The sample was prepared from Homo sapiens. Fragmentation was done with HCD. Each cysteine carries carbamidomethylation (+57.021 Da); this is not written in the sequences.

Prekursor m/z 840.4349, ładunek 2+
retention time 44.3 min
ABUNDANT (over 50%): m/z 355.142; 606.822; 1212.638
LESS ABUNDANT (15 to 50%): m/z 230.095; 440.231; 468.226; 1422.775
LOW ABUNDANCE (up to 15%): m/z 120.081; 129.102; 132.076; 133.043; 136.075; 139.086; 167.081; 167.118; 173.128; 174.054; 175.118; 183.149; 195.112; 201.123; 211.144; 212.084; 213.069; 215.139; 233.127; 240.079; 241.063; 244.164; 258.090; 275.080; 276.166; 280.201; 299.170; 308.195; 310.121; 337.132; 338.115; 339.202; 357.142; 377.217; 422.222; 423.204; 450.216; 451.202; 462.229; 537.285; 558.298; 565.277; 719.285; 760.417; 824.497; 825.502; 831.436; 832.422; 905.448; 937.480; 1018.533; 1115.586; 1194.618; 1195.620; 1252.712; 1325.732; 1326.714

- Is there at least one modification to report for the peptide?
  The answer is no.

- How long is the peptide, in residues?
  The peptide is 15 residues long.

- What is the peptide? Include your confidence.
  CPPLPPLGCLLGETR 99%

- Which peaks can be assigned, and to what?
  a1 133.043
int PP-CO 167.118
y1 175.118
int PL-CO 183.149
int PP 195.112
int PL 211.144
a2 230.095
b2-H2O 240.079
b2 258.090
y2 276.166
int PPL 308.195
b3-H2O 337.132
b3 355.142
a4 440.231
b4-H2O 450.216
y4 462.229
b4 468.226
a5 537.285
y10++ 558.298
b5 565.277
y11++ 606.822
y14++ 760.417
y8 905.448
y9 1018.533
y10 1115.586
y11-H2O 1194.618
y11-NH3 1195.620
y11 1212.638
y12 1325.732
y13 1422.775

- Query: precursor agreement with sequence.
  The computed m/z is 840.4340; the error is therefore +1.0 ppm.